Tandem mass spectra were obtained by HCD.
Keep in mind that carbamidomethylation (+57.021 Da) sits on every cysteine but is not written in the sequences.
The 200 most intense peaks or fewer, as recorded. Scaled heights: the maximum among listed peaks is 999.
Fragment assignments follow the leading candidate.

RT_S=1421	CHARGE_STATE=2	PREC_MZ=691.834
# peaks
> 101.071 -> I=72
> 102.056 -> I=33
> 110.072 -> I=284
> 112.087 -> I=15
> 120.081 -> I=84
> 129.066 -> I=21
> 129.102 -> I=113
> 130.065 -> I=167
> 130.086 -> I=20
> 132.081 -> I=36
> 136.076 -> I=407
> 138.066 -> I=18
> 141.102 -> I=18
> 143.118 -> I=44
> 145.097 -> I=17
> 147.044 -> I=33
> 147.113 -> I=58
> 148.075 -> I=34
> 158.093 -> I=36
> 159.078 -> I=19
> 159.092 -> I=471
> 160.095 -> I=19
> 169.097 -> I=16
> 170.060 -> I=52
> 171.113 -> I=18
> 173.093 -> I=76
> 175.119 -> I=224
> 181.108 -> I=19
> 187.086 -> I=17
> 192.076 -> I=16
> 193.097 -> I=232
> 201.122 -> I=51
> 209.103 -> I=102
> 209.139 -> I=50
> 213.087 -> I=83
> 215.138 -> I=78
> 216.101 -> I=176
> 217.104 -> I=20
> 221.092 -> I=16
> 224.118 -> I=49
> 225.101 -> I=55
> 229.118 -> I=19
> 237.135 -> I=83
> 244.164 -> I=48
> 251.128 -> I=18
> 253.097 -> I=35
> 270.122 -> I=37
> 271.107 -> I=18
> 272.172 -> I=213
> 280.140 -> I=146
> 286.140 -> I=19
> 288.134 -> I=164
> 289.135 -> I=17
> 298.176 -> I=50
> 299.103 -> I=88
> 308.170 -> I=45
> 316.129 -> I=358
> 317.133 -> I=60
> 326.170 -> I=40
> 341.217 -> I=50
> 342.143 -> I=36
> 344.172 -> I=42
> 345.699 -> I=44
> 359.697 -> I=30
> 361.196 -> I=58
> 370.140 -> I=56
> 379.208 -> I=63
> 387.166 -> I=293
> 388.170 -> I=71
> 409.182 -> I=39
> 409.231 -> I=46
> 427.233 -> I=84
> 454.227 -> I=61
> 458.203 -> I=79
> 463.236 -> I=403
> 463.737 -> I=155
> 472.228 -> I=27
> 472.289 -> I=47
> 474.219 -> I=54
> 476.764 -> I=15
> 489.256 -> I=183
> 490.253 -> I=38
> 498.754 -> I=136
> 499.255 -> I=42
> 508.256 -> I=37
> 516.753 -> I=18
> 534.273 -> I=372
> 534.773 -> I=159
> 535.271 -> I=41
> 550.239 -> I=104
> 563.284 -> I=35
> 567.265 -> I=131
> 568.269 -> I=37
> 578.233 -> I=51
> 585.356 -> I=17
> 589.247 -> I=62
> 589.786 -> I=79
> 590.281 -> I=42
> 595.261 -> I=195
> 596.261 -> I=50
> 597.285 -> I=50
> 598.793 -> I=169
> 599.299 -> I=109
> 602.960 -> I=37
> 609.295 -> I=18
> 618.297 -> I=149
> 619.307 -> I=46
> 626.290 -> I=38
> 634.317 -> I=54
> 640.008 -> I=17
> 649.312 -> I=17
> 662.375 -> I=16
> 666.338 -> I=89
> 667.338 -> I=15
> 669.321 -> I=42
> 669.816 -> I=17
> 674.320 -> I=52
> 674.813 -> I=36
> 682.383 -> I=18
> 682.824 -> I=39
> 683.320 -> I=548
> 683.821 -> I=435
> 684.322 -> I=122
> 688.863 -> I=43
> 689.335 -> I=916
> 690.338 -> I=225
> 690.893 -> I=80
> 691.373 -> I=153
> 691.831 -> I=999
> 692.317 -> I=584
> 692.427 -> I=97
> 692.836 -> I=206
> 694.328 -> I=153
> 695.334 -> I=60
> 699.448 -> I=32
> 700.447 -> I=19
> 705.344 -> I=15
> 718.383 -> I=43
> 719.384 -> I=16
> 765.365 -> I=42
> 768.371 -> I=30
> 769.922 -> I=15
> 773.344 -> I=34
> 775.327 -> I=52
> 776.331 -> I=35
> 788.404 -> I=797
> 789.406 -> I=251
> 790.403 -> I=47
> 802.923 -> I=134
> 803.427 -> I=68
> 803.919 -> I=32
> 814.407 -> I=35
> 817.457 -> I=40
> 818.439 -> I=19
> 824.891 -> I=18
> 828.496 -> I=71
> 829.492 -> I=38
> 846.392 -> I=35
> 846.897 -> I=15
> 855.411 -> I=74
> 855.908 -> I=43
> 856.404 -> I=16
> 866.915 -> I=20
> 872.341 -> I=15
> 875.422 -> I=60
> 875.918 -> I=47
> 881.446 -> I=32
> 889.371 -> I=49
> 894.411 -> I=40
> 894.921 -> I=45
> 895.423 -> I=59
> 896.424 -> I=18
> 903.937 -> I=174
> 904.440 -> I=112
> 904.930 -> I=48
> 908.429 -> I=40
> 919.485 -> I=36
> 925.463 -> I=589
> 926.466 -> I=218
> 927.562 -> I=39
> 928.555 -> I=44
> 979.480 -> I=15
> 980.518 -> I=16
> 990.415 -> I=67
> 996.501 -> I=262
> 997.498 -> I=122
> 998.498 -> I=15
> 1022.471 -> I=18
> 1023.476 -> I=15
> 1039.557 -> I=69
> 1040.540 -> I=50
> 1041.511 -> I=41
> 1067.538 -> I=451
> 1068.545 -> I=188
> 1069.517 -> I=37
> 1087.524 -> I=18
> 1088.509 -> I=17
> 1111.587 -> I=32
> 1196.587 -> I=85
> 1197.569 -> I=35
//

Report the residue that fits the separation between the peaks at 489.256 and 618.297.
It works out to 129.041, which fits glutamate (E) (residue mass 129.043).

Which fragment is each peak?
175.119 = y1; 361.196 = y2; 489.256 = y3; 618.297 = y4; 689.335 = y5; 788.404 = y6; 925.463 = y7; 463.236 = y7^2+; 996.501 = y8; 498.754 = y8^2+; 1067.538 = y9; 534.273 = y9^2+; 1196.587 = y10; 598.793 = y10^2+; 316.129 = b2; 387.166 = b3; 458.203 = b4; 595.261 = b5; 694.328 = b6; 765.365 = b7; 894.411 = b8; 1022.471 = b9; 158.093 = y1-NH3; 344.172 = y2-NH3; 472.228 = y3-NH3; 908.429 = y7-NH3; 454.227 = y7-H2O^2+; 979.480 = y8-NH3; 589.786 = y10-H2O^2+; 288.134 = a2; 567.265 = a5; 666.338 = a6; 682.824 = precursor-H2O^2+; 683.320 = precursor-NH3^2+; 691.831 = precursor^2+; 143.118 = VA-CO internal; 171.113 = VA internal; 181.108 = AH-CO internal; 209.103 = AH internal; 209.139 = HV-CO internal; 237.135 = HV internal; 280.140 = AAH internal; 308.170 = AHV internal; 379.208 = AAHV internal; 409.182 = EAAH internal; 101.071 = immonium Q; 102.056 = immonium E; 110.072 = immonium H; 112.087 = immonium R-NH3; 159.092 = immonium W; 160.095 = immonium W 13C; 289.135 = a2 13C; 317.133 = b2 13C; 388.170 = b3 13C; 463.737 = y7^2+ 13C; 499.255 = y8^2+ 13C; 534.773 = y9^2+ 13C; 535.271 = y9^2+ 13C2; 568.269 = a5 13C; 596.261 = b5 13C; 599.299 = y10^2+ 13C; 667.338 = a6 13C; 683.821 = precursor-NH3^2+ 13C; 684.322 = precursor-NH3^2+ 13C2; 690.338 = y5 13C; 695.334 = b6 13C; 789.406 = y6 13C; 790.403 = y6 13C2; 926.466 = y7 13C; 997.498 = y8 13C; 998.498 = y8 13C2; 1023.476 = b9 13C; 1068.545 = y9 13C

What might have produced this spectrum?
WEAAHVAEQWR (99%)

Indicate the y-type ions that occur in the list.
y1, y2, y3, y4, y5, y6, y7, y8, y9 and y10.

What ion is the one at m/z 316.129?
mz=316.129; ion=b2; description=the first 2 residues (WE), charge 1+

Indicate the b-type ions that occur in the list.
b2, b3, b4, b5, b6, b7, b8 and b9.